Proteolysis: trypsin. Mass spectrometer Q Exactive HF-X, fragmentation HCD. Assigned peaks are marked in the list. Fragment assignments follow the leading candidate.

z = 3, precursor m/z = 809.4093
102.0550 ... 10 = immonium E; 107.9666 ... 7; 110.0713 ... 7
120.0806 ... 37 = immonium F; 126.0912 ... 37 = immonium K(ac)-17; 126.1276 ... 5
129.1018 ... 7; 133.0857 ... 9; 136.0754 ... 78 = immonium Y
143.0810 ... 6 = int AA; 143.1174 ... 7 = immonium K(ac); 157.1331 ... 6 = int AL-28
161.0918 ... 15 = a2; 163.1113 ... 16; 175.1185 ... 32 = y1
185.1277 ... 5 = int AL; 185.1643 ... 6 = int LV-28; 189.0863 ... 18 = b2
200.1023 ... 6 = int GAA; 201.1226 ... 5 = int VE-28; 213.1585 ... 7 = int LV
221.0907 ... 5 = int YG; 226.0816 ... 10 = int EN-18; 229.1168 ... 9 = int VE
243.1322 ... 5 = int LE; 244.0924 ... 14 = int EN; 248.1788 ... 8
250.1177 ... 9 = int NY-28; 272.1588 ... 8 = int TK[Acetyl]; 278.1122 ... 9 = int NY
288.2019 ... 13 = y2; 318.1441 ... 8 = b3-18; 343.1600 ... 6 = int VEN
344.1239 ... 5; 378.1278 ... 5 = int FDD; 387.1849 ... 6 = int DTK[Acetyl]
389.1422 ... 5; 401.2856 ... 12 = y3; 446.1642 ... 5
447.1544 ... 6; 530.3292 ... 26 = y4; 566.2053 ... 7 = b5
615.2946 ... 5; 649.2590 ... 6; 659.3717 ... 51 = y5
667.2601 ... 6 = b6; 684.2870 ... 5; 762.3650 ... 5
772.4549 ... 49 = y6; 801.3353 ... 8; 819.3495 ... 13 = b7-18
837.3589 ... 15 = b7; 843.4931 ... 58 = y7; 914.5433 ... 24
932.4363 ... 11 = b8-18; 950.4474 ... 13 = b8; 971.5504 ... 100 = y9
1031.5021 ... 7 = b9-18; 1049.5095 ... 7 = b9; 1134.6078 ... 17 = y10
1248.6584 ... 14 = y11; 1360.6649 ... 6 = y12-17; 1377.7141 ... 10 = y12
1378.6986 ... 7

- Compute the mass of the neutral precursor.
  Multiplying (m/z − 1.00728) by 3 gives a neutral mass of 2425.206 Da.

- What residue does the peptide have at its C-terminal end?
  The residue is arginine (R).

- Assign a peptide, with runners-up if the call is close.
  TSFDDTK[Acetyl]LVENYGAALEEILR
Confidence: 99%

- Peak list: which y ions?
  y1, y2, y3, y4, y5, y6, y7, y9, y10, y11 and y12.

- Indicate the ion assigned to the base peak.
  mz=971.5504; ion=y9; description=the last 9 residues (GAALEEILR), charge 1+

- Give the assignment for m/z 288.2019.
  The peak at m/z 288.2019 is y2: the last 2 residues (LR), charge 1+.